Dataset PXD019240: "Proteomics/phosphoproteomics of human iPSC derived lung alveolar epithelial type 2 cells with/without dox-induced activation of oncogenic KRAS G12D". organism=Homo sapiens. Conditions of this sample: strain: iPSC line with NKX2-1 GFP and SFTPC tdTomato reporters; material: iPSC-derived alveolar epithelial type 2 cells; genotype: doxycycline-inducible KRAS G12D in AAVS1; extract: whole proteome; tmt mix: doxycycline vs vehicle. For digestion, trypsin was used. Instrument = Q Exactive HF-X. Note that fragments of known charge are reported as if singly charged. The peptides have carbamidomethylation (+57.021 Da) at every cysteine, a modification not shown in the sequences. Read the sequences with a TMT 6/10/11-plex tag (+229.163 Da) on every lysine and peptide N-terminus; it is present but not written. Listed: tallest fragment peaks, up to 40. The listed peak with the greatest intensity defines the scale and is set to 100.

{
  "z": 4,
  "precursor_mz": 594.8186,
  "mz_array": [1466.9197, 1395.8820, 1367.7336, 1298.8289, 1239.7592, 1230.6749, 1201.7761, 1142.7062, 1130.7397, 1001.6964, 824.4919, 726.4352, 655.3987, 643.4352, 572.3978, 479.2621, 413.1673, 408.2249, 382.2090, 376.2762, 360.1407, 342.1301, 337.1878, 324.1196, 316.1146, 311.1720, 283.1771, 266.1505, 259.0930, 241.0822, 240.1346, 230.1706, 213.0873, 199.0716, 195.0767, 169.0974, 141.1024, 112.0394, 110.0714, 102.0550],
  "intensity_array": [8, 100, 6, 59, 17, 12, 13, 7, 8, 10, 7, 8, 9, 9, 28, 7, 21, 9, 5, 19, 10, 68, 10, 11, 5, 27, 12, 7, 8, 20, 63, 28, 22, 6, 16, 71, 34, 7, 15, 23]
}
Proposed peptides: {"NSKSPEEHLEEMMK": "60%"}
Precursor neutral mass: 2375.245 Da
Marked peaks: imm E 102.06; imm H 110.07; tag ion 230.17; y3-NH3++ 311.17; y1+ 376.28; b7+ 1230.67; b8+ 1367.73